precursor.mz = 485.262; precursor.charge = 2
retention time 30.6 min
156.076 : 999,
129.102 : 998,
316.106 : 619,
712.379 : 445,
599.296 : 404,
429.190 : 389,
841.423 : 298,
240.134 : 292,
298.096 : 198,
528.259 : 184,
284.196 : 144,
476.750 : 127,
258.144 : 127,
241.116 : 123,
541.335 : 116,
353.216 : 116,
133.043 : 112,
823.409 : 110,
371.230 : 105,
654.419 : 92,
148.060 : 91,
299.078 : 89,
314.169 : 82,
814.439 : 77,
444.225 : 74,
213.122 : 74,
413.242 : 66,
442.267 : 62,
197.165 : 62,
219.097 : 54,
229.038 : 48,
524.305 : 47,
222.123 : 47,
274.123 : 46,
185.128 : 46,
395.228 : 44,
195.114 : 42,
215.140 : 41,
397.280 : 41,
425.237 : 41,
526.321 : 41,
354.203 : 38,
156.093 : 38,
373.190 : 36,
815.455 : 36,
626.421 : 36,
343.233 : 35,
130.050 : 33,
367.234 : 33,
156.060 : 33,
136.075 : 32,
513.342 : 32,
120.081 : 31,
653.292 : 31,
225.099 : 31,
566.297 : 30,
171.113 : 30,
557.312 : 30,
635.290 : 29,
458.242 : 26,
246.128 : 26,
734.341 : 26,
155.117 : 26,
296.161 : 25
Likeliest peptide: KEIAVLC(cam)H
Match probability: 0.99
Competing matches: nothing close
PTMs: carbamidomethylation on C7
Formula: C42H72N12O12S
Theoretical neutral mass: 968.5113 Da
Matched intensity: 75%
Cleavages seen: 7 of 7
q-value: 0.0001
From protein: Amphiphysin (AMPH, P49418)
Protein positions: 218-225
Precursor neutral mass: 968.509 Da
Peak identities:
133.043: C(cam) immonium
156.076: y1
171.113: int. AV
185.128: int. IA
213.122: b4-NH3++
240.134: b2-H2O
241.116: b2-NH3
246.128: int. LC(cam)-CO
258.144: b2
274.123: int. LC(cam)
284.196: int. IAV
296.161: int. EIA-H2O
298.096: y2-H2O
314.169: int. EIA
316.106: y2
343.233: a3
353.216: b3-H2O
354.203: b3-NH3
371.230: b3
373.190: int. VLC(cam)
397.280: int. IAVL
413.242: int. EIAV
425.237: b4-NH3
429.190: y3
442.267: b4
444.225: int. AVLC(cam)
476.750: precursor-NH3++
513.342: a5
524.305: b5-NH3
528.259: y4
541.335: b5
599.296: y5
626.421: a6
654.419: b6
712.379: y6
814.439: b7
823.409: y7-H2O
841.423: y7

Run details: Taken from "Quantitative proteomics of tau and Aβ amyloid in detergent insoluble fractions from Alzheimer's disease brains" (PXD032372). The biological source of the sample is Homo sapiens. Sample details: material: frontal cortex; clinical group: Alzheimer's disease. enzyme=Lys-N. Instrument = Orbitrap Eclipse; fragmentation = HCD.